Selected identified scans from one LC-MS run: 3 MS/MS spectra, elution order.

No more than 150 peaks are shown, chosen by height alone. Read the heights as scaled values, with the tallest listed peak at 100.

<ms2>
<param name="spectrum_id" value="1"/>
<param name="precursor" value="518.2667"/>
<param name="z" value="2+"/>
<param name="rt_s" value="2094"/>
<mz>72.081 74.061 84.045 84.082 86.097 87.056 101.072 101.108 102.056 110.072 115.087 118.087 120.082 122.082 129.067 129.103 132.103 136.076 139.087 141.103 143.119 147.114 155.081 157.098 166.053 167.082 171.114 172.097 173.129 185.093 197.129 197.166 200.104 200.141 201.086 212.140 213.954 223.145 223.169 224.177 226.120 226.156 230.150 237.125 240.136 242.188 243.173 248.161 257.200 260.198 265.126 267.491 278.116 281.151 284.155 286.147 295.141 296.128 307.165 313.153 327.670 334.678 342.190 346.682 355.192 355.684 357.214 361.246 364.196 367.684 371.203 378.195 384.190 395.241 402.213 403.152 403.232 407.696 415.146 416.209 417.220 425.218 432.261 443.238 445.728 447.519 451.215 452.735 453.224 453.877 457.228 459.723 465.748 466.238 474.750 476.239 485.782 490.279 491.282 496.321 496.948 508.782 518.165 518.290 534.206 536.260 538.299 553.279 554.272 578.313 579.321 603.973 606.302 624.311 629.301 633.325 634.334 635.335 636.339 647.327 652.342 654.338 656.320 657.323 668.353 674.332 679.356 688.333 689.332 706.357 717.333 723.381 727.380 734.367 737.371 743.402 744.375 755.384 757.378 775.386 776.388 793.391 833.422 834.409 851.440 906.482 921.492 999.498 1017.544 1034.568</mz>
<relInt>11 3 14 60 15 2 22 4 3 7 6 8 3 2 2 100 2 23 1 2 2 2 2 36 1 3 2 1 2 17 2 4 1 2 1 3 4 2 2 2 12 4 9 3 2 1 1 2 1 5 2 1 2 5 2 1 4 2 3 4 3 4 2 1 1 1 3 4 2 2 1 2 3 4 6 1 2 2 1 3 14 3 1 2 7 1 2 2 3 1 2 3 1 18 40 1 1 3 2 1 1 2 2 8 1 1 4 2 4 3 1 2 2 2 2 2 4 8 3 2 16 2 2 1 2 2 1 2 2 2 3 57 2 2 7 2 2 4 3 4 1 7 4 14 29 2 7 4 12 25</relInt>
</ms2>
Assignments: 118.087 = y1 | 281.151 = y2 | 538.299 = y4 | 652.342 = y5 | 723.381 = y6 | 851.440 = y7 | 474.750 = y8++ | 185.093 = b2 | 313.153 = b3 | 384.190 = b4 | 654.338 = b6 | 327.670 = b6++ | 755.384 = b7 | 378.195 = b7++ | 459.723 = b8++ | 634.334 = y5-H2O | 706.357 = y6-NH3 | 833.422 = y7-H2O | 834.409 = y7-NH3 | 417.220 = y7-H2O++ | 465.748 = y8-H2O++ | 466.238 = y8-NH3++ | 167.082 = b2-H2O | 295.141 = b3-H2O | 296.128 = b3-NH3 | 737.371 = b7-H2O | 451.215 = b8-NH3++ | 157.098 = a2 | 200.104 = internal-QA | 226.120 = internal-PQ | 342.190 = internal-ANR | 443.238 = internal-ANRT | 668.353 = internal-PQANRT | 72.081 = V immonium | 74.061 = T immonium | 84.045 = Q-NH3 immonium | 87.056 = N immonium | 101.072 = Q immonium | 136.076 = Y immonium
Peptide call: SPQANRTYV 0.99
Elemental formula: C44H70N14O15 | Intensity explained: 45% | Residues the ladder does not order: none
Probable co-eluting peptide: KLDSTETKI (2+, m/z 517.79): 132.103 = y1 | 242.188 = b2 | 260.198 = y2 | 357.214 = b3 | 361.246 = y3 | 775.386 = b7 | 793.391 = y7 | 906.482 = y8

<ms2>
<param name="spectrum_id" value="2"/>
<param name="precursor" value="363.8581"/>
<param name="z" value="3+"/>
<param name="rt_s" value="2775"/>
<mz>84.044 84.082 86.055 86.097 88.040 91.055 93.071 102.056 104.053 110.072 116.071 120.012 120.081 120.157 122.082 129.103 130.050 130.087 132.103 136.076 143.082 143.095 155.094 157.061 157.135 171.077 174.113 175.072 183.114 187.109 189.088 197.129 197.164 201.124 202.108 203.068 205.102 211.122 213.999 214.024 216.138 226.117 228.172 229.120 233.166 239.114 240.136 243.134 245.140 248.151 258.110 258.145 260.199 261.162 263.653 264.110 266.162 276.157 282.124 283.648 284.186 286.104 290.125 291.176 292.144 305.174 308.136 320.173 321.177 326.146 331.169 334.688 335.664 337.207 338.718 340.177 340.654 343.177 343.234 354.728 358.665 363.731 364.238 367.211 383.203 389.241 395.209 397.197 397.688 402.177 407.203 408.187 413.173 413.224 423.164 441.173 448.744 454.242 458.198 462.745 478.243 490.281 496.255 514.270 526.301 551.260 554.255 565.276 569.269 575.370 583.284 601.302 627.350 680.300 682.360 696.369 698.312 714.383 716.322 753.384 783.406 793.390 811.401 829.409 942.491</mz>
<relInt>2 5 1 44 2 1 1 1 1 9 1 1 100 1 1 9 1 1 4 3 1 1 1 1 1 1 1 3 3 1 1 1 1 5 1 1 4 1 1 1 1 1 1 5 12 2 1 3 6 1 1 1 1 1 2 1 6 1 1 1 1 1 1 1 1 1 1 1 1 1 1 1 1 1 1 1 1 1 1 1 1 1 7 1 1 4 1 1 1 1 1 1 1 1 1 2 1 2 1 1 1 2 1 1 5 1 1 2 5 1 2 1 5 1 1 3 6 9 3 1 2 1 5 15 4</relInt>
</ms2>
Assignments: 132.103 = y1 | 389.241 = y3 | 526.301 = y4 | 263.653 = y4++ | 627.350 = y5 | 714.383 = y6 | 942.491 = y8 | 261.162 = b2 | 243.134 = y2-H2O | 305.174 = y5-H2O++ | 696.369 = y6-H2O | 462.745 = y8-H2O++ | 233.166 = a2 | 171.077 = internal-ST-H2O | 175.072 = internal-DS-CO | 189.088 = internal-ST | 201.124 = internal-LD-CO | 203.068 = internal-DS | 211.122 = internal-TH-CO | 229.120 = internal-LD | 239.114 = internal-TH | 240.136 = internal-KE-H2O | 258.145 = internal-KE | 266.162 = internal-HK | 308.136 = internal-STH-H2O | 326.146 = internal-STH | 367.211 = internal-THK | 395.209 = internal-HKE | 441.173 = internal-DSTH | 454.242 = internal-STHK | 496.255 = internal-THKE | 84.044 = E-H2O immonium | 84.082 = K-NH3 immonium | 86.097 = L/I immonium | 88.040 = D immonium | 102.056 = E immonium | 110.072 = H immonium | 120.081 = F immonium
Peptide call: FLDSTHKEL 0.99
Elemental formula: C49H76N12O16 | Intensity explained: 69% | Residues the ladder does not order: K7-E8

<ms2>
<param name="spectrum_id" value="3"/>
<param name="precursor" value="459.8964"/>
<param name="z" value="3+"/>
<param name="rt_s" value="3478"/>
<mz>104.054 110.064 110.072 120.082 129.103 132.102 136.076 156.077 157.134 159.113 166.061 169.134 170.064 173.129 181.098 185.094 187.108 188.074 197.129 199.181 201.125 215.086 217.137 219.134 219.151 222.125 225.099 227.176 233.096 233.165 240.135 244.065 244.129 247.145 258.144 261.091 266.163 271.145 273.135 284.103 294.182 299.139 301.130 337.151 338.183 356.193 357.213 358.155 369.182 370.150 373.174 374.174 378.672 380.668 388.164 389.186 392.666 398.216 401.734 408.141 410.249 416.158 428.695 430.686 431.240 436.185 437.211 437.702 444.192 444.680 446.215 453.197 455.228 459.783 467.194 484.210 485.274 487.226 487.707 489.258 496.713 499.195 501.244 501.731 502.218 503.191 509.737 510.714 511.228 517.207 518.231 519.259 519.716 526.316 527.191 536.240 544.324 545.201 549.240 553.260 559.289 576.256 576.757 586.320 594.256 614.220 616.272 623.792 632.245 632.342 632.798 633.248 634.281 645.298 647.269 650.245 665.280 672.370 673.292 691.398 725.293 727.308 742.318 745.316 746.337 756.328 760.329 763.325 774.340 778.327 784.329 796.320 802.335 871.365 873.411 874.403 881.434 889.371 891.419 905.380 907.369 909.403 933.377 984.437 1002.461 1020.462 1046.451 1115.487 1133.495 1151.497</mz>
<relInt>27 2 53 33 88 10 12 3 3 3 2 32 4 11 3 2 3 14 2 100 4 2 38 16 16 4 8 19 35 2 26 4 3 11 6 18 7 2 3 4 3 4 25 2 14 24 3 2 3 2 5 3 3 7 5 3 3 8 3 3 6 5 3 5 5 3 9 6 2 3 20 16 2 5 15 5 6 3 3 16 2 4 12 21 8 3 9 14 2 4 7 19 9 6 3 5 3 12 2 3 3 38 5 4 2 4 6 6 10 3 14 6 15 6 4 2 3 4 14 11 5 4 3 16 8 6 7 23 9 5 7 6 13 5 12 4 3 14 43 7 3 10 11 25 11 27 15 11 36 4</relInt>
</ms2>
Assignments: 132.102 = y1 | 219.134 = y2 | 356.193 = y3 | 519.259 = y4 | 634.281 = y5 | 763.325 = y6 | 891.419 = y7 | 446.215 = y7++ | 1020.462 = y8 | 1151.497 = y9 | 576.256 = y9++ | 632.798 = y10++ | 227.176 = b2 | 623.792 = b10++ | 201.125 = y2-H2O | 338.183 = y3-H2O | 501.244 = y4-H2O | 616.272 = y5-H2O | 745.316 = y6-H2O | 873.411 = y7-H2O | 874.403 = y7-NH3 | 437.211 = y7-H2O++ | 437.702 = y7-NH3++ | 1002.461 = y8-H2O | 501.731 = y8-H2O++ | 502.218 = y8-NH3++ | 1133.495 = y9-H2O | 199.181 = a2 | 225.099 = internal-HS | 233.096 = internal-ME-CO | 240.135 = internal-EK-H2O | 258.144 = internal-EK | 261.091 = internal-ME | 273.135 = internal-YH-CO | 301.130 = internal-YH | 370.150 = internal-YHS-H2O | 373.174 = internal-KED | 374.174 = internal-LME | 388.164 = internal-YHS | 389.186 = internal-MEK | 408.141 = internal-EDY | 416.158 = internal-DYH | 503.191 = internal-DYHS | 518.231 = internal-MEKE | 536.240 = internal-KEDY | 545.201 = internal-EDYH | 104.054 = M immonium | 110.072 = H immonium | 136.076 = Y immonium | 576.757 = y9++ isotope
Peptide call: LLMEKEDYHSL 0.99
Elemental formula: C61H96N14O20S | Intensity explained: 52% | Residues the ladder does not order: none

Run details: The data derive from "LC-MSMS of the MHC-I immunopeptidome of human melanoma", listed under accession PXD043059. The sample under study is from Homo sapiens. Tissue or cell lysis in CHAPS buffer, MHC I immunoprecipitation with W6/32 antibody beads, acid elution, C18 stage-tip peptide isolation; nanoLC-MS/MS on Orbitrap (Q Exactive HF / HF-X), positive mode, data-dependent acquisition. The sample: extract: MHC class I immunoprecipitated peptides. The samples were not digested with a protease.